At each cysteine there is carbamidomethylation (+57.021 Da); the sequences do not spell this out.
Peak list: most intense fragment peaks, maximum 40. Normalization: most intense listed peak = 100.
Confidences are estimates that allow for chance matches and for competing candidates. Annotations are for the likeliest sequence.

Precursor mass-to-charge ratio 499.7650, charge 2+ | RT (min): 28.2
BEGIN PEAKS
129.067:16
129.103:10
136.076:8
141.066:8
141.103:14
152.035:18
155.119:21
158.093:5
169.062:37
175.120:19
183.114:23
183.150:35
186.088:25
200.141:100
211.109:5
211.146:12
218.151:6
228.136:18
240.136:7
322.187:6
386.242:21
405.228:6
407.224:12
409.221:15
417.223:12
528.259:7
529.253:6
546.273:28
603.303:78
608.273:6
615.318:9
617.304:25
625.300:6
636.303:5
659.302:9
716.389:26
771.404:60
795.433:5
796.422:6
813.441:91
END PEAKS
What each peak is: a2 = 158.09, b2-NH3 = 169.06, y1 = 175.12, internal PL-CO = 183.15, b2 = 186.09, internal PL = 211.15, y2 = 322.19, internal PLGH = 405.23, y7^2 = 407.22, y3 = 409.22, y4-NH3 = 529.25, y5 = 603.30, y6 = 716.39, y7-H2O = 795.43, y7-NH3 = 796.42, y7 = 813.44
Sequences that fit:
- GQPLGHSFR 0.99
Formula: C44H67N15O12 | Explained intensity: 47% | Protein: Serine/threonine-protein kinase ULK4 (ULK4, Q96C45) | Species: Homo sapiens | Order taken from the database: G1-Q2, G5-H6

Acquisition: The sample is from Homo sapiens. Fragmentation: HCD.